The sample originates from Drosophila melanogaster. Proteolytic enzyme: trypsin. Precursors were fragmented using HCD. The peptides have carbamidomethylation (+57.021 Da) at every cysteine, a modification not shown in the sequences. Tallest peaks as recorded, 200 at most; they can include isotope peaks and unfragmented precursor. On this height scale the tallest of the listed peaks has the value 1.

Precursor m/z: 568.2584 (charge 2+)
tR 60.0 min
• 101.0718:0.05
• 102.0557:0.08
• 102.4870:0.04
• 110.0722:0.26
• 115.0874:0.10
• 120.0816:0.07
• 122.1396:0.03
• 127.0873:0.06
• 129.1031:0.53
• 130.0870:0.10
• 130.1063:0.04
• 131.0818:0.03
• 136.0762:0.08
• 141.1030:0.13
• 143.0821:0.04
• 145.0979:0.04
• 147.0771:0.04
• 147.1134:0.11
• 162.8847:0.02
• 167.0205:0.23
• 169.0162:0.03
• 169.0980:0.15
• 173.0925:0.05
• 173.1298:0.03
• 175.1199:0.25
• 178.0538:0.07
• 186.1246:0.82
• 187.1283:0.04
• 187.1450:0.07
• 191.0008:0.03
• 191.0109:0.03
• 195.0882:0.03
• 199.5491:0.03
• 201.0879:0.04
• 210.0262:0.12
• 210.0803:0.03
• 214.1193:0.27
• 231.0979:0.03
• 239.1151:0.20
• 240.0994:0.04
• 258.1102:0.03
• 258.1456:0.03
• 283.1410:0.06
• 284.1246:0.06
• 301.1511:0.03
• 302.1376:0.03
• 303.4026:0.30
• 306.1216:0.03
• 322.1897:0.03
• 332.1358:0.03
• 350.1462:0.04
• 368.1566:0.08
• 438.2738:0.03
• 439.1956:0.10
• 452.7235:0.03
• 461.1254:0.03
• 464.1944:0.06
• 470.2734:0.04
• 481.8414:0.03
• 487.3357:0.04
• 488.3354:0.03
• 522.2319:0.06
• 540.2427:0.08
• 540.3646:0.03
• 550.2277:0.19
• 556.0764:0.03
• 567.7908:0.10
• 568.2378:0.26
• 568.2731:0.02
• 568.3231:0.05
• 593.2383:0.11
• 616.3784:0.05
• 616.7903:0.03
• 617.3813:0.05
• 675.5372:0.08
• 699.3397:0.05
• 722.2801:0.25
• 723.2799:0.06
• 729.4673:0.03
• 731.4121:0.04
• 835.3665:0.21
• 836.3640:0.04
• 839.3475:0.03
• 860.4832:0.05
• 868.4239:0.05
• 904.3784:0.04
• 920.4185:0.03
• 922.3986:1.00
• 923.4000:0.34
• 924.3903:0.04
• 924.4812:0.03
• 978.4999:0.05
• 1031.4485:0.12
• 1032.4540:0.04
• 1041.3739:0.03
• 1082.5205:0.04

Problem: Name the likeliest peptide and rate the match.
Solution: NVSLEECER (0.99)

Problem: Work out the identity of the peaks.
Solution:
immonium E	102.0557
y1	175.1199
a2	186.1246
a2 13C	187.1283
b2	214.1193
b3-H2O	283.1410
b3-NH3	284.1246
b3	301.1511
y3	464.1944
y4	593.2383
y5	722.2801
y5 13C	723.2799
y6	835.3665
y6 13C	836.3640
y7	922.3986
y7 13C	923.4000

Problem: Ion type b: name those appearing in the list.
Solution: b2 and b3.

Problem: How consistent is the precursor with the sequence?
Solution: Error in ppm: +4.1 (calculated m/z 568.2560).

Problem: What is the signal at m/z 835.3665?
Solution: The ion y6 gives the peak at m/z 835.3665; it corresponds to the last 6 residues (LEECER), charge 1+.

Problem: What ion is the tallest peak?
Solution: The peak at m/z 922.3986 comes from y7, that is, the last 7 residues (SLEECER), charge 1+.